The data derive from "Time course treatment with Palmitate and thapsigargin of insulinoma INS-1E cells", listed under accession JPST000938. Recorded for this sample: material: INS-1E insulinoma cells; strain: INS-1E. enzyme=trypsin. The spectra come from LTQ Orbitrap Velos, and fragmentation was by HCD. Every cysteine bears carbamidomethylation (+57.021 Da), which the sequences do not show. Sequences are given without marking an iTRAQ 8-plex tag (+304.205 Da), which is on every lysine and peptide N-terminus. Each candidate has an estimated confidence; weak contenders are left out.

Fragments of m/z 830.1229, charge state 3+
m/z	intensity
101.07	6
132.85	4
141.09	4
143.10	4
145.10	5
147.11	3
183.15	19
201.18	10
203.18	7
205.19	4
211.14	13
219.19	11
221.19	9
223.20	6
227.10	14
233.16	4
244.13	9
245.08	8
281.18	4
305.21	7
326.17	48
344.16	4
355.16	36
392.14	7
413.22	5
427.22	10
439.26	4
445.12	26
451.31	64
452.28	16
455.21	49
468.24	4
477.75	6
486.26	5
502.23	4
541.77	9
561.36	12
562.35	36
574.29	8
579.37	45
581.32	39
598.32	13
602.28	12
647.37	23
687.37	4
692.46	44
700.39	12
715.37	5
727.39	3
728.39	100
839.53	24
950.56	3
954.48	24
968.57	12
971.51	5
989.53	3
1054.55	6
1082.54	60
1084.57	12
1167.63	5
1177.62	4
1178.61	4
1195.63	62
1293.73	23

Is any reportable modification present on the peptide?
The answer is no.

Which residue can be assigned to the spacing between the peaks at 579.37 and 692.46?
A residue mass of 113.08, that of leucine or isoleucine (L/I), matches the observed gap of 113.09.

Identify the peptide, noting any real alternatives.
FEFPEQLPLDEFLQK
Probability: 0.99

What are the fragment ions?
101.07: imm(Q); 183.15: internal-LP-CO; 211.14: internal-LP; 227.10: internal-PE; 245.08: internal-DE; 305.21: tag ion; 326.17: internal-PLD; 355.16: internal-PEQ; 392.14: internal-DEF; 439.26: internal-LPLD; 451.31: y1; 452.28: b1; 455.21: internal-PLDE; 468.24: internal-PEQL; 502.23: internal-FPEQ; 561.36: y2-H2O; 562.35: y2-NH3; 579.37: y2; 581.32: b2; 602.28: internal-PLDEF; 647.37: y8++; 692.46: y3; 700.39: a3; 715.37: internal-PLDEFL; 728.39: b3; 839.53: y4; 950.56: y5-H2O; 954.48: b5; 968.57: y5; 1054.55: a6; 1082.54: b6; 1167.63: a7; 1177.62: b7-H2O; 1178.61: b7-NH3; 1195.63: b7; 1293.73: y8

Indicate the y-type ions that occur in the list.
y1, y2, y3, y4, y5 and y8.